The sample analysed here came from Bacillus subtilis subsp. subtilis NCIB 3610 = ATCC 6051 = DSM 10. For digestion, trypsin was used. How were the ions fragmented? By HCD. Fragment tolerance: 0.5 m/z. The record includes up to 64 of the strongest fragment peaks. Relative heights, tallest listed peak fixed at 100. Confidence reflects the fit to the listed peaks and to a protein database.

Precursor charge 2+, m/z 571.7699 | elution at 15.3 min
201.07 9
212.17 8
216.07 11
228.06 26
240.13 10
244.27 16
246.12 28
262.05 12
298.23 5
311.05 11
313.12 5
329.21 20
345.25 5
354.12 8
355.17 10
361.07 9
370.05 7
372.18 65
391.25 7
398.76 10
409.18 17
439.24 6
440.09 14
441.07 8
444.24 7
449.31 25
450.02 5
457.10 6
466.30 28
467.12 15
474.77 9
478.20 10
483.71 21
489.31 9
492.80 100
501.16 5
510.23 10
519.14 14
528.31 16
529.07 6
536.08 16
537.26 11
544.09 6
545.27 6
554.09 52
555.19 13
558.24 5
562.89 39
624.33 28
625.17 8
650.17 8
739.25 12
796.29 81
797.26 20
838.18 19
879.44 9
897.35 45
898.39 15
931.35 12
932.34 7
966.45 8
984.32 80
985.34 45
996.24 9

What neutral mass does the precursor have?
(m/z − 1.00728) × 2 = 1141.525 Da.

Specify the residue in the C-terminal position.
Residue: lysine (K).

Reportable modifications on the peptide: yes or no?
No, there is none to report.

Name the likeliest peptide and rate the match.
SASTGDSKFDK
ID confidence: firm, 99%

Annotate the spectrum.
228.06  b3-H2O
246.12  b3
262.05  y2
313.12  y5^2
370.05  y6^2
391.25  y3-H2O
398.76  y7^2
409.18  y3
449.31  y8^2
492.80  y9^2
501.16  b6-H2O
519.14  b6
528.31  y10^2
537.26  y4
562.89  parent-H2O^2
624.33  y5
625.17  y5+i
739.25  y6
796.29  y7
797.26  y7+i
897.35  y8
898.39  y8+i
984.32  y9
985.34  y9+i
996.24  b10

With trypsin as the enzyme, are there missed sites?
Count: 1. Location: after K8.